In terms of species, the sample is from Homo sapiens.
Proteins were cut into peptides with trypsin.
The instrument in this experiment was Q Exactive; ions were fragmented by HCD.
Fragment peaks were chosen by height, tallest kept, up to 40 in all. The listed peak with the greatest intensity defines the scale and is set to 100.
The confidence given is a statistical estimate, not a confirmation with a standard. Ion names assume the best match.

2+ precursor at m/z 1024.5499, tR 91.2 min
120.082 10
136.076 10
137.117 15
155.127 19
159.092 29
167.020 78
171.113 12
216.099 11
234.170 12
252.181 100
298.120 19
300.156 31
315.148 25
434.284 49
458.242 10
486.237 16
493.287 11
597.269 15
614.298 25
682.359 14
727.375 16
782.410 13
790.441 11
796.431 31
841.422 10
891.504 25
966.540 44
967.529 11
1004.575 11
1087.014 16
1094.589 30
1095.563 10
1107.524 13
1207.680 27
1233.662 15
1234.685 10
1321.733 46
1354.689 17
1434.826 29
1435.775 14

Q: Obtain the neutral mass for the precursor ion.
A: Evaluating 2 × (m/z − 1.00728) gives 2047.085 Da.

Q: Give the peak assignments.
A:
  137.117 y1-H2O
  155.127 y1
  159.092 immonium W
  171.113 b2
  234.170 y2-H2O
  252.181 y2
  300.156 b3
  315.148 int. WQ
  458.242 a4
  486.237 b4
  597.269 b5-NH3
  614.298 b5
  727.375 b6
  796.431 y7
  841.422 b7
  891.504 y8-H2O
  966.540 y9
  1094.589 y10
  1207.680 y11
  1321.733 y12
  1434.826 y13

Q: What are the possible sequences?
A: LGEWQLNLQGINESTIPK(+8.01)
How sure: near certain

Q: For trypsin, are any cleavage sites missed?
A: The peptide contains none.

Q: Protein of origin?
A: Serine/threonine-protein kinase mTOR (MTOR, P42345), residues 1754 to 1771.

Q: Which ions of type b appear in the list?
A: b2, b3, b4, b5, b6 and b7.

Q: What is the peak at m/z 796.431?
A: What appears at m/z 796.431 is y7, namely the last 7 residues (NESTIPK), charge 1+.